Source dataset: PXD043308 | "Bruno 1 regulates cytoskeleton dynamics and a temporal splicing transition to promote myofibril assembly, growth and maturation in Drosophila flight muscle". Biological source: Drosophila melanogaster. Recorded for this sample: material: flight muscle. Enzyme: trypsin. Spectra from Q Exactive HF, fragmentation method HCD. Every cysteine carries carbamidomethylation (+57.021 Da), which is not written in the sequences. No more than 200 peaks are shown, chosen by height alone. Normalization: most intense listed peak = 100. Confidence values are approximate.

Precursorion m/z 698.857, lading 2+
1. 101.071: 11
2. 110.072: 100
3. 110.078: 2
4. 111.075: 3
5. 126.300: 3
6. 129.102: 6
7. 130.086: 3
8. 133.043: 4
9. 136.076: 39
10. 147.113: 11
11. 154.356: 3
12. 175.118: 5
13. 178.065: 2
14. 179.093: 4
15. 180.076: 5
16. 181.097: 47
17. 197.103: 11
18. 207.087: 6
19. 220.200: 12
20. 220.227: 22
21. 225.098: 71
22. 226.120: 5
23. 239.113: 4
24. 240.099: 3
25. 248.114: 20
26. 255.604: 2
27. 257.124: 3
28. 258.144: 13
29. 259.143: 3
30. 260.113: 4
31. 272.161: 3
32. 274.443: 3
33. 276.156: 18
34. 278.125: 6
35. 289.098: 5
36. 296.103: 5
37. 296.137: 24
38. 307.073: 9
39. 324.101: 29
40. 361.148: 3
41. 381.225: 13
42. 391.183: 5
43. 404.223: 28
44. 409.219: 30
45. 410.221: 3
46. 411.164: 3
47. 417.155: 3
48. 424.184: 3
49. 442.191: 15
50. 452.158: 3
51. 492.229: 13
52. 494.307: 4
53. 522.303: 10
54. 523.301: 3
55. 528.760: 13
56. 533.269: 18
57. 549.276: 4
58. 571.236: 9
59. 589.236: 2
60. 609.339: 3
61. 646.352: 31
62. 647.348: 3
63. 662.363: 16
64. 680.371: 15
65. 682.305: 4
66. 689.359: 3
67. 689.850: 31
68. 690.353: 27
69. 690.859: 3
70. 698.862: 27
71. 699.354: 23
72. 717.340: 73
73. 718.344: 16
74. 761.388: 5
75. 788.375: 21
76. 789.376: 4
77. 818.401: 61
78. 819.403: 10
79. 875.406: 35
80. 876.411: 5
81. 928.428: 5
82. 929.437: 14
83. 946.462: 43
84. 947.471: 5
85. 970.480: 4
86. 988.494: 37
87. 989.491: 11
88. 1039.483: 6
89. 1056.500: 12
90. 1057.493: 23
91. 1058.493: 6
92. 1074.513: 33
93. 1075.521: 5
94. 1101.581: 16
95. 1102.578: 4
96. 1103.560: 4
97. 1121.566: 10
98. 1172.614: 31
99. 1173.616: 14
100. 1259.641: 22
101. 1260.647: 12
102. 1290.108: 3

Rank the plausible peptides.
HSAILSAPQTDEK
Estimated confidence: 99%

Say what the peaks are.
Imm-Q: 101.071
Imm-H: 110.072
Imm-H M+1: 111.075
y1-H2O: 129.102
y1-NH3: 130.086
y1: 147.113
a2: 197.103
b2-H2O: 207.087
b2: 225.098
internal PQ: 226.120
y2-H2O: 258.144
internal SAI: 272.161
y2: 276.156
b3-H2O: 278.125
b3: 296.137
a4: 381.225
y3: 391.183
b4: 409.219
b4 M+1: 410.221
internal PQTD: 442.191
y4: 492.229
a5: 494.307
b5: 522.303
b5 M+1: 523.301
internal PQTDE: 571.236
b6: 609.339
b7-H2O: 662.363
b7: 680.371
prec-H2O^2: 689.850
prec-H2O^2 M+1: 690.353
prec-H2O^2 M+2: 690.859
y6: 717.340
y6 M+1: 718.344
y7: 788.375
y7 M+1: 789.376
y8: 875.406
y8 M+1: 876.411
y9-H2O: 970.480
y9: 988.494
y9 M+1: 989.491
y10: 1101.581
y10 M+1: 1102.578
b11-H2O: 1103.560
b11: 1121.566
y11: 1172.614
y11 M+1: 1173.616
y12: 1259.641
y12 M+1: 1260.647
Probable second peptide in the scan: YCQQGDIEGATR, 2+, precursor 699.31. Ions: y1 175.118, b2 324.101, y4 404.223, b3 452.158, y5 533.269, y6 646.352, y8 818.401, y9 946.462, y10 1074.513